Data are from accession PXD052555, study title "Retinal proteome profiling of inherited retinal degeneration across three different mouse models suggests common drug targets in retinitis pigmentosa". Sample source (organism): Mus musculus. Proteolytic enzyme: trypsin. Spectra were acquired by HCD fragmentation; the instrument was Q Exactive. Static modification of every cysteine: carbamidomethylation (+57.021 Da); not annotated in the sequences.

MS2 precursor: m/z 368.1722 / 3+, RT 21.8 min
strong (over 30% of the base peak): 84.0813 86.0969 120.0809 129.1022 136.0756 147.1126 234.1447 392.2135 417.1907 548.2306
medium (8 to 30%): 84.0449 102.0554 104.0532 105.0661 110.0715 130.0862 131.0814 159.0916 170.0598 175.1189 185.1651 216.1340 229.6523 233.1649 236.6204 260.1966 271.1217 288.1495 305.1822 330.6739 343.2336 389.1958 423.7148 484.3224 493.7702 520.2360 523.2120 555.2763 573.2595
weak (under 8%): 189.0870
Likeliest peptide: MREMYSASK, probability 99%
Modified residues: none
Theoretical neutral mass: 1101.4947 Da
Explained intensity: 61%
Bonds covered: 7 of 8
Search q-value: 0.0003
Assignments: [(136.0756, "Y immonium"), (129.1022, "y1-H2O"), (84.0813, "K-NH3 immonium"), (147.1126, "y1"), (392.2135, "y4"), (234.1447, "y2"), (548.2306, "b4"), (417.1907, "b3"), (130.0862, "y1-NH3"), (104.0532, "M immonium"), (84.0449, "E-H2O immonium"), (305.1822, "y3"), (102.0554, "E immonium"), (520.2360, "a4"), (216.1340, "y2-H2O"), (555.2763, "y5"), (271.1217, "b2-NH3"), (288.1495, "b2"), (389.1958, "a3")]